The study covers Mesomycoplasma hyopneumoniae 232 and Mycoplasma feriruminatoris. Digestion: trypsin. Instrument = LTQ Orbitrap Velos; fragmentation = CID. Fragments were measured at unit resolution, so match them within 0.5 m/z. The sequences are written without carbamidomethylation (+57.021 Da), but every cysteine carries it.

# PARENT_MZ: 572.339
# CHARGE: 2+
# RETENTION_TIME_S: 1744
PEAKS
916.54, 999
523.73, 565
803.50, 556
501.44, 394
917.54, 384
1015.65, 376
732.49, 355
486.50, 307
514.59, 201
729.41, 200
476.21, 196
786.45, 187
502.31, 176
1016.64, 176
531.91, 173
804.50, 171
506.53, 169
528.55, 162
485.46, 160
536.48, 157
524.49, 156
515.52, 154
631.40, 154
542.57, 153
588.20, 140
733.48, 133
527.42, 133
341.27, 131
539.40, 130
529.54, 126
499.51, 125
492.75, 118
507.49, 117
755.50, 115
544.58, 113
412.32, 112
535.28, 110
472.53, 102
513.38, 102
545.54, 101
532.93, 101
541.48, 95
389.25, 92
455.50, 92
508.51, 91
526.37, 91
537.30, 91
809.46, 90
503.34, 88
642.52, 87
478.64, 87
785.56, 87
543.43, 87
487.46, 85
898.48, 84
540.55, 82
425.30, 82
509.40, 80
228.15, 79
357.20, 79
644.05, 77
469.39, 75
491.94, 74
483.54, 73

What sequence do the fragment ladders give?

Precursor neutral mass is 1142.663 Da (m/z 572.339, charge state 2+).

The y series is read from the C-terminus and starts from water plus a proton (19.018):
y? 389.25: +370.23 = a gap that this step does not resolve
y? 502.31: +113.06 = L/I
y? 631.40: +129.09 = E
y? 732.49: +101.09 = T
y? 803.50: +71.01 = A
y? 916.54: +113.04 = L/I
y? 1015.65: +99.11 = V
Delta mass, final y ion to intact peptide (MH+): 128.02 = K/Q

We read the b series from the N-terminus, starting from a proton (1.007):
b2 228.15: +227.14 = a gap that may be A + R, or K/Q + V, or L/I + N (this step gives no order)
b3 341.27: +113.12 = L/I
b4 412.32: +71.05 = A
b5 513.38: +101.06 = T
b6 642.52: +129.14 = E
b7 755.50: +112.98 = L/I
Going from the last b ion to the whole peptide (MH+ minus water): 370.16 = a gap that this step does not resolve

So far the sequence reads (K/Q)VLATEL[370.23 Da], with masses in place of the unread parts. L = Leu or Ile.

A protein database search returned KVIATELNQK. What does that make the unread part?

Gap 370.23 -> NQK (370.196)
Total: 1142.666 Da calculated, 1142.663 Da from the precursor.

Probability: 0.99
Matched peaks:
228.15: b2
341.27: b3
389.25: y3
412.32: b4
499.51: b9(2+) or y9-H2O(2+)
502.31: y4
513.38: b5
631.40: y5
642.52: b6
732.49: y6
733.48: y6 13C
755.50: b7
786.45: y7-NH3
803.50: y7
804.50: y7 13C
916.54: y8
917.54: y8 13C
1015.65: y9
1016.64: y9 13C